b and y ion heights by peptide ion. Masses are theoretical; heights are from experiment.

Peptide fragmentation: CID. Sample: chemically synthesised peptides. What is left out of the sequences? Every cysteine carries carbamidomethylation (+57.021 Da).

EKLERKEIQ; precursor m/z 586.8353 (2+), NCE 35
513.801[100] b8++; 522.314[67] y8++;
915.526[40] y7; 673.399[32] y5;
500.271[30] b4; 802.442[22] y6;
656.373[18] b5; 784.468[17] b6;
913.510[16] b7; 371.229[13] b3;
458.267[11] y7++; 457.259[10] b7++;
260.160[6] y2; 1026.594[6] b8;
517.298[5] y4; 258.145[5] b2;
392.737[1] b6++; 389.203[1] y3;
259.153[1] y4++; 401.725[1] y6++;
1043.621[1] y8

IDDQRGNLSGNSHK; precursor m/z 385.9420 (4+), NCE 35
476.559[100] y13+++; 399.874[100] y11+++;
400.188[100] b7++; 438.217[38] y12+++;
344.145[22] b3; 542.268[7] y5;
229.118[5] b2; 629.295[4] b12++;
629.300[4] y6; 315.154[4] y6++;
465.552[3] b13+++; 456.730[3] b8++;
271.638[2] y5++; 371.204[2] y3;
371.696[2] y7++; 457.228[1] y9++;
599.308[1] y11++; 485.247[1] y4;
357.188[1] y10+++; 472.204[1] b4;
799.369[1] b7; 147.113[1] y1;
535.279[1] y10++; 343.167[1] b6++;
742.384[1] y7; 243.127[1] y4++;
500.246[1] b9++; 286.147[1] y8+++;
284.172[1] y2; 428.717[1] y8++;
585.779[1] b11++; 186.106[1] y3++;
685.326[1] b6; 248.133[1] y7+++;
142.589[1] y2++; 181.428[1] y5+++;
305.154[1] y9+++; 210.438[1] y6+++;
714.335[1] y13++; 856.427[1] y8;
124.406[1] y3+++; 912.453[1] b8;
913.449[1] y9; 999.485[1] b9;
162.420[1] y4+++; 1056.507[1] b10

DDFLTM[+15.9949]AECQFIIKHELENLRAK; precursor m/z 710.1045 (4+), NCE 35
870.002[100] y14++; 820.763[62] y20+++;
749.385[34] y18+++; 378.130[16] b3;
676.695[16] y16+++; 746.347[11] b18+++;
864.902[11] b14++; 700.374[10] y17+++;
491.214[7] b4; 897.768[4] b22+++;
592.261[4] b5; 950.017[4] y15++;
1050.057[3] y17++; 633.680[3] y15+++;
665.638[3] b16+++; 805.972[3] y13++;
675.896[3] y11++; 739.297[2] b6;
908.128[2] y22+++; 231.061[2] b2;
732.438[2] y12++; 810.334[2] b7;
1014.538[1] y16++; 555.307[1] y9++;
580.337[1] y14+++; 601.378[1] y5;
537.651[1] y13+++; 1119.016[1] b18++;
488.628[1] y12+++; 730.421[1] y6;
972.547[1] y8; 843.505[1] y7;
422.256[1] y7++; 619.354[1] y10++;
1054.495[1] b17++; 939.376[1] b8;
201.131[1] y5+++; 486.777[1] y8++;
487.335[1] y4; 450.933[1] y11+++;
997.953[1] b16++; 1174.099[1] y19++;
1176.038[1] b19++; 301.193[1] y5++;
1109.606[1] y9; 1123.575[1] y18++;
413.239[1] y10+++; 244.145[1] y6+++;
244.171[1] y4++; 365.714[1] y6++;
374.251[1] y3; 1099.407[1] b9;
281.840[1] y7+++; 218.150[1] y2;
1227.466[1] b10; 1237.701[1] y10;
1487.618[1] b12; 1350.785[1] y11;
1600.702[1] b13; 1374.534[1] b11;
1310.630[1] b21++; 1361.688[1] y22++

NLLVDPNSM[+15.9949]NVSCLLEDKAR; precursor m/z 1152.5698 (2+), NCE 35
875.417[100] y15++; 1091.551[15] y9;
1460.651[12] b13; 844.489[11] y7;
1749.826[10] y15; 1039.006[9] y18++;
932.930[8] y16++; 1004.519[5] y8;
982.464[4] y17++; 1686.819[4] b15;
489.278[4] y4; 731.405[4] y6;
374.251[4] y3; 618.321[4] y5;
1065.514[4] b19++; 1864.853[4] y16;
1304.663[4] y11; 1538.730[3] y13;
555.314[3] b5; 341.218[2] b3;
440.287[2] b4; 1190.620[2] y10;
1213.588[2] b11; 1114.520[2] b10;
769.869[1] y13++; 1000.477[1] b9;
766.409[1] b7; 1963.921[1] y17;
1573.735[1] b14; 1451.698[1] y12;
1930.889[1] b17; 1300.620[1] b12;
1652.773[1] y14; 853.441[1] b8;
652.366[1] b6; 726.353[1] y12++;
1029.995[1] b18++; 1815.862[1] b16;
652.835[1] y11++

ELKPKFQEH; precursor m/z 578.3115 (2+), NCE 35
785.394[100] y6; 513.790[57] y8++;
560.246[56] y4; 457.248[37] y7++;
500.777[30] b8++; 1000.546[24] b8;
913.489[6] y7; 371.229[5] b3;
871.504[5] b7; 413.178[4] y3;
285.119[4] y2; 468.282[3] b4;
688.341[3] y5; 743.445[2] b6;
393.201[2] y6++; 372.226[1] b6++;
243.134[1] b2; 436.255[1] b7++

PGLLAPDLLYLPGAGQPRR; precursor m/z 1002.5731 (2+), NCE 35
670.893[100] y12++; 1340.780[74] y12;
664.366[48] b7; 838.464[42] y8;
777.451[42] b8; 452.287[33] b5;
812.452[27] y15++; 1166.682[26] b11;
776.933[25] y14++; 951.548[15] y9;
1552.859[15] y14; 1114.612[13] y10;
381.250[12] b4; 1053.598[12] b10;
1830.027[9] b18; 1227.696[8] y11;
868.994[8] y16++; 890.535[8] b9;
954.047[6] y18++; 1850.065[5] y17;
741.411[5] y7; 684.390[5] y6;
728.407[4] y13++; 476.278[3] y9++;
614.352[3] y11++; 557.809[3] y10++;
428.273[3] y3; 556.331[3] y4;
613.353[3] y5; 549.340[3] b6;
1576.873[2] b16; 1623.897[2] y15;
1263.735[2] b12; 1320.756[2] b13;
1455.807[1] y13; 915.517[1] b18++;
1391.793[1] b14; 1448.815[1] b15;
331.220[1] y2; 1673.926[1] b17;
1736.981[1] y16

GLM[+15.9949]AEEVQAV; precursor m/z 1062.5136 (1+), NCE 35
945.435[100] b9; 746.339[42] b7;
874.398[31] b8; 647.271[10] b6;
518.228[3] b5; 745.373[2] y7;
545.293[2] y5; 892.408[1] y8;
389.185[1] b4; 674.336[1] y6;
416.250[1] y4; 318.148[1] b3;
317.182[1] y3; 1005.492[1] y9

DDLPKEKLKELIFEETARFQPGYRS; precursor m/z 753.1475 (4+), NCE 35
794.381[100] y13++; 889.482[58] y22+++;
850.923[56] y14++; 971.987[39] y16++;
907.465[31] y15++; 656.326[27] y11++;
720.847[19] y12++; 711.914[19] b12++;
655.372[13] b11++; 785.448[12] b13++;
691.025[11] y17+++; 579.289[10] y5;
591.804[9] y10++; 534.308[8] b9++;
541.281[8] y9++; 1036.034[8] y17++;
771.418[8] y19+++; 854.416[7] y7;
698.336[7] b6; 719.391[6] b18+++;
914.491[6] b15++; 814.432[6] y20+++;
643.679[5] b16+++; 927.176[5] y23+++;
849.969[4] b14++; 728.720[4] y18+++;
1092.576[4] y18++; 598.830[4] b10++;
474.945[3] b12+++; 648.327[3] y16+++;
939.515[3] b8; 965.014[3] b16++;
965.519[3] y24+++; 1221.145[2] y20++;
1156.624[2] y19++; 707.347[2] y6;
826.430[2] b7; 505.762[2] y8++;
1000.533[2] b17++; 968.847[2] b24+++;
427.711[2] y7++; 605.313[1] y15+++;
344.145[1] b3; 916.813[1] b23+++;
482.236[1] y4; 768.414[1] b19+++;
1078.583[1] b18++; 1067.609[1] b9;
1081.554[1] y9; 862.458[1] b22+++;
470.261[1] b8++; 1010.517[1] y8;
569.293[1] b5; 843.451[1] b21+++;
1216.147[1] b20++; 567.618[1] y14+++;
523.968[1] b13+++; 231.061[1] b2;
290.148[1] y5++; 354.177[1] y6++;
399.556[1] b10+++; 1196.652[1] b10;
1152.118[1] b19++; 437.250[1] b11+++;
425.214[1] y3; 337.510[1] y8+++;
441.198[1] b4; 1182.601[1] y10;
1422.820[1] b12; 1309.736[1] b11;
262.151[1] y2; 276.148[1] b7+++;
1293.184[1] b22++; 1264.673[1] b21++;
285.150[1] b5++; 361.189[1] y9+++;
1311.644[1] y11; 1569.889[1] b13;
1333.719[1] y22++; 1440.687[1] y12;
213.111[1] y3++; 1452.766[1] b24++

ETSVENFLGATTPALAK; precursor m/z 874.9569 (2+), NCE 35
829.478[100] y9; 942.562[55] y10;
701.419[37] y7; 499.324[37] y5;
772.456[31] y8; 600.372[30] y6;
1203.673[20] y12; 1089.630[16] y11;
1332.716[13] y13; 920.436[10] b8;
807.352[9] b7; 1048.495[9] b10;
1149.542[8] b11; 1250.590[6] b12;
660.284[5] b6; 759.912[5] y15++;
1531.764[4] b15; 977.457[4] b9;
1602.801[3] b16; 331.234[3] y3;
546.241[3] b5; 716.396[2] y14++;
1418.680[2] b14; 417.198[1] b4;
602.340[1] y12++; 1431.784[1] y14;
666.862[1] y13++; 402.271[1] y4;
1518.816[1] y15; 810.436[1] y16++;
545.319[1] y11++; 318.130[1] b3;
1347.643[1] b13; 415.243[1] y9++

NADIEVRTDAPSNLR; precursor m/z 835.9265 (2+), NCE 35
657.368[100] y6; 1014.485[82] b9;
685.873[77] y12++; 564.810[32] y10++;
586.331[8] y5; 1085.522[8] b10;
873.442[7] y8; 743.386[5] y13++;
772.395[4] y7; 798.410[3] b7;
1496.734[2] b14; 543.241[2] b5;
543.265[2] b10++; 778.905[2] y14++;
1383.650[2] b13; 629.331[1] y11++;
515.275[1] y9++; 642.309[1] b6;
899.458[1] b8; 489.278[1] y4;
301.114[1] b3; 288.203[1] y2;
1269.607[1] b12; 1128.612[1] y10;
414.198[1] b4; 748.871[1] b14++;
402.246[1] y3; 437.225[1] y8++;
1029.544[1] y9; 1182.575[1] b11;
450.233[1] b8++; 635.307[1] b12++;
1257.655[1] y11; 692.329[1] b13++;
1370.739[1] y12; 1485.766[1] y13

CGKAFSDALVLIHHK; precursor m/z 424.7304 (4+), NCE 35
651.292[100] b6; 523.311[93] y9++;
566.827[43] y10++; 525.258[35] b10++;
475.724[35] b9++; 465.798[32] y8++;
517.270[28] b14+++; 534.315[27] y4;
383.663[24] b7++; 373.737[24] y6++;
647.399[22] y5; 324.203[19] y5++;
512.628[18] y14+++; 326.150[18] b6++;
564.260[15] b5; 378.221[15] y10+++;
282.634[12] b5++; 284.172[12] y2;
430.279[12] y7++; 837.356[12] b8;
310.868[9] y8+++; 950.440[9] b9;
581.800[8] b11++; 417.191[7] b4;
267.661[7] y4++; 493.621[7] y13+++;
147.113[6] y1; 471.583[6] b13+++;
349.210[6] y9+++; 346.154[6] b3;
746.467[5] y6; 706.871[5] b13++;
211.119[5] y3++; 766.319[3] b7;
638.342[3] b12++; 287.189[3] y7+++;
1049.508[3] b10; 178.776[3] y4+++;
675.880[3] y12++; 218.059[2] b2;
640.362[2] y11++; 209.099[1] b4++;
141.082[1] y3+++; 216.471[1] y5+++;
419.182[1] b8++; 859.551[1] y7;
775.401[1] b14++; 1162.593[1] b11;
930.588[1] y8; 739.928[1] y13++;
768.438[1] y14++; 1275.677[1] b12;
1045.615[1] y9; 421.231[1] y3

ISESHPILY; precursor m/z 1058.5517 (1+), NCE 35
877.478[100] b8; 554.257[49] b5;
764.394[39] b7; 505.302[19] y4;
729.393[13] y6; 651.310[8] b6;
642.361[4] y5; 858.436[3] y7;
330.166[3] b3; 945.468[1] y8;
417.198[1] b4; 408.249[1] y3;
295.165[1] y2

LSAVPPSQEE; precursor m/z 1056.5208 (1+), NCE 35
686.299[100] y6; 909.468[4] b9;
785.368[4] y7; 780.425[4] b8;
589.246[2] y5; 856.405[1] y8;
652.366[1] b7; 468.282[1] b5;
492.194[1] y4; 943.437[1] y9;
405.162[1] y3; 565.334[1] b6;
371.229[1] b4